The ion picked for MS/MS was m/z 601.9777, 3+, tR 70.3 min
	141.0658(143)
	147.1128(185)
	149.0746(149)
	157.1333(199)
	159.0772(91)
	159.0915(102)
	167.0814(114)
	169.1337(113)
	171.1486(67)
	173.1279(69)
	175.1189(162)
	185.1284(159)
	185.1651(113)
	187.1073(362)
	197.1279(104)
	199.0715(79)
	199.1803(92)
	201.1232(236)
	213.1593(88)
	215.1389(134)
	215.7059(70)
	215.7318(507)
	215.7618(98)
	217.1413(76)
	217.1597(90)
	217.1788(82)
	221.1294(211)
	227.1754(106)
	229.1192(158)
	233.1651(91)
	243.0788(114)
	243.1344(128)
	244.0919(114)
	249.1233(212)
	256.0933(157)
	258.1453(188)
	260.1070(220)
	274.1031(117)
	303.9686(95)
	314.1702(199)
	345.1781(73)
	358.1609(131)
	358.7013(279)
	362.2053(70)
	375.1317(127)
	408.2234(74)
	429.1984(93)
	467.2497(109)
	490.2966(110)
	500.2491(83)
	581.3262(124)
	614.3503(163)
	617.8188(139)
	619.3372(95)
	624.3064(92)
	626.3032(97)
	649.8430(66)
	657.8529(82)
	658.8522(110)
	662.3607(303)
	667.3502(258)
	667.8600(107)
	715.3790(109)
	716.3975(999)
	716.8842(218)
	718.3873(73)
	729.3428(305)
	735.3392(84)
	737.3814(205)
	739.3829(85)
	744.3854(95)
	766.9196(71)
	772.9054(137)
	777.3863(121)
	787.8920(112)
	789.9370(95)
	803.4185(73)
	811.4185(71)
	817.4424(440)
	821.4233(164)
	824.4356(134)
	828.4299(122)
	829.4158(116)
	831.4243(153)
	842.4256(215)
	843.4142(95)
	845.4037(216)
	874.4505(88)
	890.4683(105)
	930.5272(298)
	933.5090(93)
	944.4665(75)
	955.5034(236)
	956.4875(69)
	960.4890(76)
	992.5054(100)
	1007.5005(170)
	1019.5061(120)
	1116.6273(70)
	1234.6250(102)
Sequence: MQDLEAK[Carboxymethyl]LTPETLTR
Chance of being right: 75%
Marked peaks: y1 175.1189, b2-17 243.0788, b2 260.1070, int(LEA) 314.1702, int(DLE) 358.1609, y6(2+) 358.7013, b3 375.1317, int(DLEA) 429.1984, y4 490.2966, y5 619.3372, y11-18(2+) 649.8430, y11(2+) 658.8522, y6 716.3975, y13(2+) 772.9054, y7 817.4424, y14-17(2+) 828.4299, y8 930.5272, y9 1116.6273

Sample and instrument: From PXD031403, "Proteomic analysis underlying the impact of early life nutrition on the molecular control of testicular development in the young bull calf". Source species: Bos taurus. The sample: material: testes parenchyma. Cleaved with trypsin. Instrument and fragmentation method: Q Exactive, HCD.